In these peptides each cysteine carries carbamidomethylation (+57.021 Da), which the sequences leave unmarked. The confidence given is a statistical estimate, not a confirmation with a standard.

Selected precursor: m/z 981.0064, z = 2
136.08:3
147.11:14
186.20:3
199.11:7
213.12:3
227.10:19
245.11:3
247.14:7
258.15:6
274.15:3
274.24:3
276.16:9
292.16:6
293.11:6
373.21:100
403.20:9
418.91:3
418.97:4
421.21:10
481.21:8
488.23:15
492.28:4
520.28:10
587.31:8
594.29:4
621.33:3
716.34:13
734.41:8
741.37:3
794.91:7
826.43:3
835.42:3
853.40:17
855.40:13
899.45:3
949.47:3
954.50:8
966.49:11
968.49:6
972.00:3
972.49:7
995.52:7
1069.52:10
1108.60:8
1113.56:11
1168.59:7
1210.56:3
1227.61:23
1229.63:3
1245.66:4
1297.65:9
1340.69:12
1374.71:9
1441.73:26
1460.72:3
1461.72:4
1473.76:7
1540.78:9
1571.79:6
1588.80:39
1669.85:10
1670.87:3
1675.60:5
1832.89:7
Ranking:
- KYEVTLNFLHEVDPEK	confident
PTMs: none; Chemical formula: C90H137N21O28; Calculated mass: 1959.9942 Da; Error: +2.1 ppm; Explained intensity: 83%; Bonds covered: 15 of 15; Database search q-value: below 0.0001; Source protein: Cytosolic Prostaglandin E synthase (cPges, Q9VH95); Position in protein: 54-69; Species: Drosophila melanogaster; Neutral mass: 1959.998 Da; Residues whose order the peaks leave open: none
Assignments: imm(Y) = 136.08 | y1 = 147.11 | internal PE-CO = 199.11 | internal PE = 227.10 | y2-H2O = 258.15 | b2-H2O = 274.15 | y2 = 276.16 | b2 = 292.16 | internal YE = 293.11 | y3 = 373.21 | b3-H2O = 403.20 | b3 = 421.21 | internal HEVD = 481.21 | y4 = 488.23 | a4 = 492.28 | b4 = 520.28 | y5 = 587.31 | b5 = 621.33 | y6 = 716.34 | b6 = 734.41 | b13++ = 794.91 | y14-H2O++ = 826.43 | y14++ = 835.42 | y7 = 853.40 | b15-NH3++ = 899.45 | y8-NH3 = 949.47 | y8 = 966.49 | precursor-H2O++ = 972.00 | precursor-NH3++ = 972.49 | b8 = 995.52 | b9 = 1108.60 | y9 = 1113.56 | y10-NH3 = 1210.56 | y10 = 1227.61 | b10 = 1245.66 | y11 = 1340.69 | b11 = 1374.71 | y12 = 1441.73 | b12 = 1473.76 | y13 = 1540.78 | b13-NH3 = 1571.79 | b13 = 1588.80 | y14 = 1669.85 | y15 = 1832.89

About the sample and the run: The material is from Drosophila melanogaster. The peptides result from digestion with trypsin. Acquired on Q Exactive HF with HCD.